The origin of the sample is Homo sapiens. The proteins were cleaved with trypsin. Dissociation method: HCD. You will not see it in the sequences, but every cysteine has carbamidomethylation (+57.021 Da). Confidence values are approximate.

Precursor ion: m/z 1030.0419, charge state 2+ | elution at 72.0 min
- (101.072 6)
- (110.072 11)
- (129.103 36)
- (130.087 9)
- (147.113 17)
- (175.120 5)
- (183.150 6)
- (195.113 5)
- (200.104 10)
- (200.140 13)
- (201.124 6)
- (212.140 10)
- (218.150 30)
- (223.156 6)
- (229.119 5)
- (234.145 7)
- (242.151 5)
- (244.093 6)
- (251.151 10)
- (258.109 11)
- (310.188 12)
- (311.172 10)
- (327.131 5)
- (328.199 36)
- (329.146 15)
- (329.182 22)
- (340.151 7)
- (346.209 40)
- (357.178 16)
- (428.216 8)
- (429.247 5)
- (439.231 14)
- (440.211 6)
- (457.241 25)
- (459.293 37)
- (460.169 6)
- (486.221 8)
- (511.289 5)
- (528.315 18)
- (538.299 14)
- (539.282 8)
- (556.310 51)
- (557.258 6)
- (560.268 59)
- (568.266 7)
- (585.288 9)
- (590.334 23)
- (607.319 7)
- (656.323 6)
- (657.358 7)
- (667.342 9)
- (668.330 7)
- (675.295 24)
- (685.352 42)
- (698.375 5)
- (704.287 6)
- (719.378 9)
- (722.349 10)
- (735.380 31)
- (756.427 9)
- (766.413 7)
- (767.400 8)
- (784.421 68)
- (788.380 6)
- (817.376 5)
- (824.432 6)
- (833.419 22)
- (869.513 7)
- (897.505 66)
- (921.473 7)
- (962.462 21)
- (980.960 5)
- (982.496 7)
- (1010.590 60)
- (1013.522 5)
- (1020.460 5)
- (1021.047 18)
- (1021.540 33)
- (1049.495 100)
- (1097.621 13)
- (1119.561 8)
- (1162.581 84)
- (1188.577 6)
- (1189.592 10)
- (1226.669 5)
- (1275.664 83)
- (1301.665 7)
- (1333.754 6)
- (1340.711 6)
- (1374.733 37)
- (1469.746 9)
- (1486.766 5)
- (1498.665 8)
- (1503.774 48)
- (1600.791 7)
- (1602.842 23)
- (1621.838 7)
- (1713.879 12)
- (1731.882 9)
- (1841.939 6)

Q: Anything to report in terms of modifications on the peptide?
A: No reportable modification.

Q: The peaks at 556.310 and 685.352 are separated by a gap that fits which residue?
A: Subtraction gives 129.042, which matches the residue mass of glutamate (E) (129.043).

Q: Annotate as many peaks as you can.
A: 147.11 is y1 +K; 218.15 is y2 +A; 346.21 is y3 +Q; 459.29 is y4 +L; 590.33 is y5 +M; 719.38 is y6 +E; 833.42 is y7 +N; 962.46 is y8 +E; 1049.50 is y9 +S; 1162.58 is y10 +L; 1275.66 is y11 +L; 1374.73 is y12 +V; 1503.77 is y13 +E; 1602.84 is y14 +V; 1731.88 is y15 +E; 200.14 is b2 +KA; 328.20 is b3 +Q; 457.24 is b4 +E; 556.31 is b5 +V; 685.35 is b6 +E; 784.42 is b7 +V; 897.51 is b8 +L; 1010.59 is b9 +L; 1097.62 is b10 +S; 1226.67 is b11 +E; 1340.71 is b12 +N; 1469.75 is b13 +E; 735.38 is b13²⁺; 1600.79 is b14 +M; 1713.88 is b15 +L; 1841.94 is b16 +Q; 921.47 is b16²⁺; 129.10 is y1-H2O; 130.09 is y1-NH3; 201.12 is y2-NH3; 329.18 is y3-NH3; 310.19 is b3-H2O; 311.17 is b3-NH3; 439.23 is b4-H2O; 440.21 is b4-NH3; 538.30 is b5-H2O; 539.28 is b5-NH3; 667.34 is b6-H2O; 668.33 is b6-NH3; 766.41 is b7-H2O; 767.40 is b7-NH3; 429.25 is a4; 528.32 is a5; 657.36 is a6; 756.43 is a7; 869.51 is a8; 200.10 is int AQ; 229.12 is int EV; 242.15 is int LQ; 244.09 is int EN; 258.11 is int QE; 329.15 is int AQE; 357.18 is int QEV; 428.22 is int AQEV; 460.17 is int SENE; 486.22 is int QEVE; 101.07 is imm(Q)

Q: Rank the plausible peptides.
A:
1. KAQEVEVLLSENEMLQAK, probability 99%

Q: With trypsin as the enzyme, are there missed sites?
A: 1: after K1.

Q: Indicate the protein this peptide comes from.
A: GRIP1-associated protein 1 (GRIPAP1, Q4V328), residues 64 to 81.

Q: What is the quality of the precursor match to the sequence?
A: Computed m/z 1030.0406, giving +1.2 ppm error.